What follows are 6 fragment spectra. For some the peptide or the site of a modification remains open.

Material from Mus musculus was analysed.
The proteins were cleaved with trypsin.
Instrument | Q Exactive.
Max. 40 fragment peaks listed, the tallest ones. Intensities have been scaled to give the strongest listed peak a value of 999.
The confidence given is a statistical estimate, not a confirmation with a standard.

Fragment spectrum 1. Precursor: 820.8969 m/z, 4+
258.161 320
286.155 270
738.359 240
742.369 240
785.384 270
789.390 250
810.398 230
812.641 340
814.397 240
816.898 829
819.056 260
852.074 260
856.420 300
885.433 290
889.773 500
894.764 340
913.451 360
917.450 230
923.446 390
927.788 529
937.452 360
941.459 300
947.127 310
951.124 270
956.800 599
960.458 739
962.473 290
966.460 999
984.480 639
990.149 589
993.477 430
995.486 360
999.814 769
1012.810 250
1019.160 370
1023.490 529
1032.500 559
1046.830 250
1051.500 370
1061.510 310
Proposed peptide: GFSGLDGAKGDAGPAGPKGEPGSPGENGAPGQMGPR as its M+3 isotope
Chance of being right: 0.60
Could also be: none
Peak annotations: y20(2+) at 960.46, y10 at 984.48, b20(2+) at 885.43, b22(2+) at 962.47, y7 at 742.37

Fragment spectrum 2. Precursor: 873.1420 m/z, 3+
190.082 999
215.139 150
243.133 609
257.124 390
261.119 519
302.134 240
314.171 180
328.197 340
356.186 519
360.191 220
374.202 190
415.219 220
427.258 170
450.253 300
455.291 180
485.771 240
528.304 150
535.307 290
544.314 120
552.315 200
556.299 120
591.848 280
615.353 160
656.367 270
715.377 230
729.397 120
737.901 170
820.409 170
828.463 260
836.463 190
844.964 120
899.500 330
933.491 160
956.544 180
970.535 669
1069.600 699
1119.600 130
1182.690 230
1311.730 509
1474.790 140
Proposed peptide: VGAGAPVYLAAVLEYLTAEILELAGN
Chance of being right: 0.99
Could also be: none
Termini: one end was not made by the enzyme
Peak annotations: y2 at 190.08, b12 at 1069.60, b11 at 970.54, int LE at 243.13, y3 at 261.12, b14 at 1311.73, int GAGA at 257.12, b10 at 899.50, b9 at 828.46, int TAE at 302.13, b8 at 715.38, b13 at 1182.69, int PVY at 360.19, int LTAE at 415.22, b7 at 552.32, y4 at 374.20, int AEI at 314.17, int AEIL at 427.26, int PVYLAA at 615.35, int LT at 215.14, b15 at 1474.79, int PVYLA at 544.31

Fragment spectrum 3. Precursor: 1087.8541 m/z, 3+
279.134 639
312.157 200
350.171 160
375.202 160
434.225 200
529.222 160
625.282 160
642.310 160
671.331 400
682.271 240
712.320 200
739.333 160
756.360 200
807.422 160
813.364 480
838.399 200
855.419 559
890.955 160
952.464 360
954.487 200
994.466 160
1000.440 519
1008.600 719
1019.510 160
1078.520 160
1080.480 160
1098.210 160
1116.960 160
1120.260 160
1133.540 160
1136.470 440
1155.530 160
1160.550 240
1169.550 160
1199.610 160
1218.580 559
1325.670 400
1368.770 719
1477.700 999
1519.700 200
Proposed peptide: LGEDNINVVEGNEQFISASKSIVHPSYNSN
Chance of being right: 0.60
Could also be: none
Peak annotations: b8 at 855.42, b7 at 756.36, b8-NH3 at 838.40, b9 at 954.49, b5 at 529.22, b6-NH3 at 625.28, b6 at 642.31, b7-NH3 at 739.33

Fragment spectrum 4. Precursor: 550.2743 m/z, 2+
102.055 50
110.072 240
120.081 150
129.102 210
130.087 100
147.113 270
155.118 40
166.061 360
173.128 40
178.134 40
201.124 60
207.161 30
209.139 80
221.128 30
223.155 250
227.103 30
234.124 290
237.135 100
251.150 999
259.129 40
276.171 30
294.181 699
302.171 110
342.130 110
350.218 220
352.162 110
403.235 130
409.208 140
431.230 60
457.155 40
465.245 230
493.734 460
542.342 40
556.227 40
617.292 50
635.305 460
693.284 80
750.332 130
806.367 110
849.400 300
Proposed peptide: LHVDPEN(+0.98)FK
Chance of being right: 0.99
Could also be: none
Peak annotations: b2 at 251.15, y2 at 294.18, y8(2+) at 493.73, y5 at 635.31, y7 at 849.40, y1 at 147.11, a2 at 223.16, H immonium at 110.07, b4 at 465.25, b3 at 350.22, y1-H2O at 129.10, F immonium at 120.08, y3 at 409.21, y6 at 750.33, int DPE at 342.13, int HVD at 352.16, b7 at 806.37, y1-NH3 at 130.09, int HV at 237.14, int HV-CO at 209.14, E immonium at 102.06, y5-H2O at 617.29, int DPEN(+0.98) at 457.16, int PE at 227.10, y2-H2O at 276.17

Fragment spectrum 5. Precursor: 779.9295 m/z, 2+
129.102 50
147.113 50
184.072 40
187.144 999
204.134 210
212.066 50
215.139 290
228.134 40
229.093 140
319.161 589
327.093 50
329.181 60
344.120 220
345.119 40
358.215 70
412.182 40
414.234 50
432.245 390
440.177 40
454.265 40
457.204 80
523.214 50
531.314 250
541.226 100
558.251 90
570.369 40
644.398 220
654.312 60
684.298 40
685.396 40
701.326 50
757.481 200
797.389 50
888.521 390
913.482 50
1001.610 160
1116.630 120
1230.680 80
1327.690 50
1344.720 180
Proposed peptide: TLNNDIMLIKLASP(+15.99)
Chance of being right: 0.90
Could also be: none
Termini: one end was not made by the enzyme
Peak annotations: a2 at 187.14, y8 at 888.52, b2 at 215.14, y5 at 531.31, int NND at 344.12, y6 at 644.40, y7 at 757.48, y12 at 1344.72, y9 at 1001.61, int NN at 229.09, y10 at 1116.63, b5-NH3 at 541.23, b5 at 558.25, int LNND at 457.20, y11 at 1230.68, int IML at 358.22, b3 at 329.18, b6-NH3 at 654.31, y12-NH3 at 1327.69, int LN at 228.13

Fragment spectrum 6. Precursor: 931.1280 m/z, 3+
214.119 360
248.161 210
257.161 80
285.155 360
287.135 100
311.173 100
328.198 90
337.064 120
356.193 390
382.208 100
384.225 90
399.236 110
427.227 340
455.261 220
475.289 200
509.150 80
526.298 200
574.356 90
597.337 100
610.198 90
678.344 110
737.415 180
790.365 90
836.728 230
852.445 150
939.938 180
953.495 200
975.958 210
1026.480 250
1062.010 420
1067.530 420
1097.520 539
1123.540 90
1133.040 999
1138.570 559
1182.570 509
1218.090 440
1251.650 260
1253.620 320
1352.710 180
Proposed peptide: AAAAAAVAAATAAVEGTGGSGGGPHHHHQ(+0.98)TR as its M+1 isotope
Chance of being right: 0.90
Could also be: none
Peak annotations: y24(2+) at 1133.04, y23(2+) at 1097.52, y25(2+) at 1182.57, y26(2+) at 1218.09, y22(2+) at 1062.01, b5 at 356.19, b3 at 214.12, b4 at 285.16, b6 at 427.23, y27(2+) at 1253.62, y21(2+) at 1026.48, y20(2+) at 975.96, b7 at 526.30, a6 at 399.24, b8 at 597.34, a5 at 328.20, a4 at 257.16